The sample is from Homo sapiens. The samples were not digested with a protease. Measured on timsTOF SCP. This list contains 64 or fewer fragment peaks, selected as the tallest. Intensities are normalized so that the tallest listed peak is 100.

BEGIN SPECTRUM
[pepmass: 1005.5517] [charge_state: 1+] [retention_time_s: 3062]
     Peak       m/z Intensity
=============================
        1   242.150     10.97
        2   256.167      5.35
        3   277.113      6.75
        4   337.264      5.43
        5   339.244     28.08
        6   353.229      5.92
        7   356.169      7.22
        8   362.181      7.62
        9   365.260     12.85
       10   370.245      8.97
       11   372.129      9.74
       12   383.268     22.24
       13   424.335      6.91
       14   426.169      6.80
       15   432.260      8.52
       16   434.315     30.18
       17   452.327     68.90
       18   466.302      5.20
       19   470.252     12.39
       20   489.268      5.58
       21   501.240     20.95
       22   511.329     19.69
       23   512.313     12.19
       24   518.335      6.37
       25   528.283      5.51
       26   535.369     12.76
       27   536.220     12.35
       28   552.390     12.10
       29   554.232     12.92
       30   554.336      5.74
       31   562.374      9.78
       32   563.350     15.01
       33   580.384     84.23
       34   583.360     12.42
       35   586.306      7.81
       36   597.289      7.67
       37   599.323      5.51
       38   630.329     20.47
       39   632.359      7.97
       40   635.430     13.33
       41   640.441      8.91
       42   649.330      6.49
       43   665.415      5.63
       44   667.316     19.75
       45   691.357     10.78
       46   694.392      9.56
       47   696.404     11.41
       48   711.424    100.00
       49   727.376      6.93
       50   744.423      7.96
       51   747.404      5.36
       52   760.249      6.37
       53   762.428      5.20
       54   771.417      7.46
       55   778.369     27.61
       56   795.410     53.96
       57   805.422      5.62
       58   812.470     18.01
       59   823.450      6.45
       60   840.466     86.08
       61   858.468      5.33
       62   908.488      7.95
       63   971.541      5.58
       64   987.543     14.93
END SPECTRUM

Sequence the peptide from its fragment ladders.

The 1+ precursor ion, m/z 1005.5517, has neutral mass 1004.544 Da.

y ladder, starting at 19.018 for water plus a proton, read from the C-terminus:
y? 426.169: +407.151 = a gap (residues unknown)
y? 554.232: +128.063 = Q
y? 667.316: +113.084 = L/I
y? 795.410: +128.094 = K
y? 908.488: +113.078 = L/I
MH+ minus the last y ion: 97.06 = P

b ladder, starting at 1.007 for a proton, read from the N-terminus:
b? 339.244: +338.237 = a gap (residues unknown)
b? 452.327: +113.083 = L/I
b? 580.384: +128.057 = Q
b? 711.424: +131.040 = M
b? 840.466: +129.042 = E
From the final b ion to the whole peptide (MH+ minus water): 147.08 = F

matched_peptide = PLKLQMEF; calculated_mass = 1004.536 Da. The masses do not tell L from I, so that choice is not read from the ladders.

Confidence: very strong
Fragment ions: 242.150 LQ internal; 339.244 b3; 370.245 KLQ internal; 424.335 a4; 426.169 y3; 434.315 b4-H2O; 452.327 b4; 536.220 y4-H2O; 552.390 a5; 554.232 y4; 562.374 b5-H2O; 563.350 b5-NH3; 580.384 b5; 667.316 y5; 694.392 b6-NH3; 711.424 b6; 778.369 y6-NH3; 795.410 y6; 812.470 a7; 823.450 b7-NH3; 840.466 b7; 908.488 y7; 987.543 precursor-H2O